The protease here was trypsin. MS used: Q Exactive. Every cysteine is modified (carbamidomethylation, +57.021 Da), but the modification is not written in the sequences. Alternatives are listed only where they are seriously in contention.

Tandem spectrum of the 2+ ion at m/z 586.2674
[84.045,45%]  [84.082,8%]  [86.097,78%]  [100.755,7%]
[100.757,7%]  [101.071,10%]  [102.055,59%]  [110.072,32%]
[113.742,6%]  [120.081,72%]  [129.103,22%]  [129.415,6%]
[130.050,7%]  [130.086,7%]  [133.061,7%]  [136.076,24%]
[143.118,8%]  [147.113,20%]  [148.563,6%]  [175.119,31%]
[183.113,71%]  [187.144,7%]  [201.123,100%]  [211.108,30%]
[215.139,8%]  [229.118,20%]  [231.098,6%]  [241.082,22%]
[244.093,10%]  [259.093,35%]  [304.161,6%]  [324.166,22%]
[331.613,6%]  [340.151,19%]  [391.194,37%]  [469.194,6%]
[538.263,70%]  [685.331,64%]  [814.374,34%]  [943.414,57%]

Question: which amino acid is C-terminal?
The residue is arginine (R).

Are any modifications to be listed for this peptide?
No, none to report.

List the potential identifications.
EVEEFFSER
Confidence: 99%

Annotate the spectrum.
175.12,y1+
304.16,y2+
391.19,y3+
538.26,y4+
685.33,y5+
814.37,y6+
943.41,y7+
229.12,b2+
211.11,b2-H2O+
340.15,b3-H2O+
469.19,b4-H2O+
102.06,a1+
201.12,a2+
231.10,internal-EE-CO
241.08,internal-EE-H2O
259.09,internal-EE
84.05,E-H2O immonium
120.08,F immonium

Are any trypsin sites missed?
None were missed.

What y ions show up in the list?
y1, y2, y3, y4, y5, y6 and y7.

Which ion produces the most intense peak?
m/z 201.123: a2+, the first 2 residues (EV), charge 1+, minus CO.